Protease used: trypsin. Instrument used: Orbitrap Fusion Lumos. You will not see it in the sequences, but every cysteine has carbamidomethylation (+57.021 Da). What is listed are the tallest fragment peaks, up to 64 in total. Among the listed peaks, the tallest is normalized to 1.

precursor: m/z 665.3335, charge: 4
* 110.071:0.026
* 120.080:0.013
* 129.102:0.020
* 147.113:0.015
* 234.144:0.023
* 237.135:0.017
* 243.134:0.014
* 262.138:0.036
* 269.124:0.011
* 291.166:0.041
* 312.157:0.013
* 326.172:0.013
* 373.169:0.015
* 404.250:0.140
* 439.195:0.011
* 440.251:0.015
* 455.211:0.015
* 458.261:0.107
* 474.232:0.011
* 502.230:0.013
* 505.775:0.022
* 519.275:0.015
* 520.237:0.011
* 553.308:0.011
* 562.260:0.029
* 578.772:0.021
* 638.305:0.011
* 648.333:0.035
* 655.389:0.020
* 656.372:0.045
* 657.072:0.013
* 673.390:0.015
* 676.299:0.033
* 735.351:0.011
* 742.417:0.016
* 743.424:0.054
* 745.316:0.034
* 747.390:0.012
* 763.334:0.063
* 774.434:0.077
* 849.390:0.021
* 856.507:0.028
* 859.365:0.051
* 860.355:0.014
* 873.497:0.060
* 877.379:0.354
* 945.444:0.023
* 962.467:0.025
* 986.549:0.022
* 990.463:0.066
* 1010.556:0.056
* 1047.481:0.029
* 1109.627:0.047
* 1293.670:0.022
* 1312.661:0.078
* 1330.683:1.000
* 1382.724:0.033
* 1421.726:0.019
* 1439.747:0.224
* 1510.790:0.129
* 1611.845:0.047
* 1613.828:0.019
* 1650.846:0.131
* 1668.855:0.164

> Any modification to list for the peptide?
None.

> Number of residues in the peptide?
25 residues long.

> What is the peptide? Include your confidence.
ERFENSNIGTAGASDVHVTSKPVDK - 98%

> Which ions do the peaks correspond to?
y1 (147.11), y2 (262.14), y4 (458.26), y6 (673.39), y7 (774.43), y8 (873.50), y9 (1010.56), y10 (1109.63), y13 (1382.72), y14 (1439.75), y15 (1510.79), y16 (1611.85), y17 (1668.86), b4 (562.26), b5 (676.30), b6 (763.33), b7 (877.38), b7^2+ (439.20), b8 (990.46), b9 (1047.48), y1-H2O (129.10), y4-H2O (440.25), y12-H2O (1293.67), y14-H2O (1421.73), y15-NH3^2+ (747.39), y17-H2O (1650.85), b2-NH3 (269.12), b6-H2O (745.32), b6-H2O^2+ (373.17), b7-H2O (859.37), b7-NH3 (860.36), a8 (962.47), internal VH (237.14), internal PVD (312.16), Imm-H (110.07), Imm-F (120.08)

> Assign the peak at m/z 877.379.
m/z 877.379 is labelled b7, which refers to the first 7 residues (ERFENSN), charge 1+.

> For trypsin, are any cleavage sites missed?
1 found, after R2.

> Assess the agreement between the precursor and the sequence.
The expected m/z is 665.3334, making the error +0.1 ppm.